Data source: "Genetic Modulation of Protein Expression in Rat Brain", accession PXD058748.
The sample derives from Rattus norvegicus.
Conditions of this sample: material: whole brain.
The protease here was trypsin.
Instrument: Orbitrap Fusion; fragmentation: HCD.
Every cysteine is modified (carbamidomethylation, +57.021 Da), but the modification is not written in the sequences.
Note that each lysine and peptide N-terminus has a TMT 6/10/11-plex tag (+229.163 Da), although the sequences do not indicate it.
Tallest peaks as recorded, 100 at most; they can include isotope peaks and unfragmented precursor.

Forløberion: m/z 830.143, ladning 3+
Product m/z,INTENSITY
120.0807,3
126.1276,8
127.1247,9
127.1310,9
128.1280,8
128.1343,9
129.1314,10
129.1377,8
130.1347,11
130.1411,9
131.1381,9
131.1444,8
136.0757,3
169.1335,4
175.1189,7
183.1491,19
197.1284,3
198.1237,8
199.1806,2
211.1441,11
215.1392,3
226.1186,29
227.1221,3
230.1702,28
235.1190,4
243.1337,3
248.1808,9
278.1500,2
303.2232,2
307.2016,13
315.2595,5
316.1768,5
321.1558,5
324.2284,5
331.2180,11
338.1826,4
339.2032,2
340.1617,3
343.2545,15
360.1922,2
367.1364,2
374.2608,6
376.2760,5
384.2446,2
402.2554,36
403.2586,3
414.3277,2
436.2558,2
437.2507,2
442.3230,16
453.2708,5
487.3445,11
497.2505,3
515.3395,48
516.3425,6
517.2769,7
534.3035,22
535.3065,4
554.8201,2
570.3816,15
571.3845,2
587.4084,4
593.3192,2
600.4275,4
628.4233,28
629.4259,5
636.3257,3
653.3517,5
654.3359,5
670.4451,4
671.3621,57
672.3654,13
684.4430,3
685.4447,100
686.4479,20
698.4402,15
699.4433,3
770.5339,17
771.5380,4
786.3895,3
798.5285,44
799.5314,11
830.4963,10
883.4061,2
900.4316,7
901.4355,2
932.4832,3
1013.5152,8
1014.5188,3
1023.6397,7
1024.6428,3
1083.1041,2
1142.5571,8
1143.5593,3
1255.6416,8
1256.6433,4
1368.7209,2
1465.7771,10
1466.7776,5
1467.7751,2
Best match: TAILGLPQPLLEINDHPVYR
Conf.: 99%
PTMs: only the fixed ones; Observed mass: 2487.407 Da
Explained peaks:
126.1276 → reporter ion
127.1247 → reporter ion
127.1310 → reporter ion
128.1280 → reporter ion
128.1343 → reporter ion
129.1314 → reporter ion
129.1377 → reporter ion
130.1347 → reporter ion
130.1411 → reporter ion
131.1381 → reporter ion
131.1444 → reporter ion
136.0757 → Y immonium
169.1335 → internal PV-CO
175.1189 → y1
183.1491 → internal LP-CO
197.1284 → internal PV
198.1237 → internal PQ-CO
211.1441 → internal LP
215.1392 → internal LE-CO
226.1186 → internal PQ
227.1221 → internal PQ+i
230.1702 → whole tag
235.1190 → internal HP
243.1337 → internal LE
303.2232 → a1
321.1558 → y2-NH3
324.2284 → internal PLL
331.2180 → b1
338.1826 → y2
339.2032 → internal LPQ
360.1922 → internal PVY
367.1364 → internal NDH
374.2608 → a2
384.2446 → b2-H2O
402.2554 → b2
403.2586 → b2+i
436.2558 → internal LPQP
437.2507 → y3
453.2708 → internal PLLE
487.3445 → a3
497.2505 → internal HPVY
515.3395 → b3
516.3425 → b3+i
517.2769 → y4-NH3
534.3035 → y4
535.3065 → y4+i
600.4275 → a4
628.4233 → b4
629.4259 → b4+i
654.3359 → y5-NH3
671.3621 → y5
672.3654 → y5+i
685.4447 → b5
686.4479 → b5+i
770.5339 → a6
771.5380 → a6+i
786.3895 → y6
798.5285 → b6
799.5314 → b6+i
883.4061 → y7-NH3
900.4316 → y7
901.4355 → y7+i
1013.5152 → y8
1014.5188 → y8+i
1023.6397 → b8
1024.6428 → b8+i
1142.5571 → y9
1143.5593 → y9+i
1255.6416 → y10
1256.6433 → y10+i
1368.7209 → y11
1465.7771 → y12
1466.7776 → y12+i
1467.7751 → y12+2i